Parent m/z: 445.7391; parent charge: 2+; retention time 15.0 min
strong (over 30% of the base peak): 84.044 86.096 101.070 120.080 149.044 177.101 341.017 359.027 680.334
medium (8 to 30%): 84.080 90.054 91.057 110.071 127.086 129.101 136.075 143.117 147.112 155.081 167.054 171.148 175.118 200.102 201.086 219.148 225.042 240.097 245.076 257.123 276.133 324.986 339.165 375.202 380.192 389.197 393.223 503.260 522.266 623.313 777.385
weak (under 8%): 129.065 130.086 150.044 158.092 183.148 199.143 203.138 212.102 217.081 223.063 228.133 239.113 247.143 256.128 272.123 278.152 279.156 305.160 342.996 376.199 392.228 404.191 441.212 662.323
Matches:
#1 LPGTEAFR: 99%
PTMs: none; Molecular formula: C40H63N11O12; Calculated monoisotopic mass: 889.4658 Da; Error: -2.4 ppm; Cleavages seen: 6 of 7; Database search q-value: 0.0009; Protein: Latent-transforming growth factor beta-binding protein 2 (LTBP2, Q14767); Location: 714-721; Protein's organism: Homo sapiens; Neutral mass: 889.464 Da; Residues whose order the peaks leave open: A6-F7
Identified fragments: immonium E-H2O at 84.044; immonium L/I at 86.096; immonium F at 120.080; y1-NH3 at 158.092; y1 at 175.118; a2 at 183.148; internal PGT at 256.128; y2-NH3 at 305.160; y3-NH3 at 376.199; y7-H2O^2 at 380.192; y7^2 at 389.197; y3 at 393.223; y4 at 522.266; y5 at 623.313; y6-H2O at 662.323; y6 at 680.334; y7 at 777.385

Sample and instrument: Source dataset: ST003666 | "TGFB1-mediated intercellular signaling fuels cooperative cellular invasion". The biological source of the sample is Homo sapiens. Conditions of this sample: material: conditioned medium; strain: follower subpopulation. Enzymatic digestion was performed using trypsin. The peptide ions were fragmented by HCD; the mass spectrometer was Thermo Orbitrap Fusion Lumos Tribrid.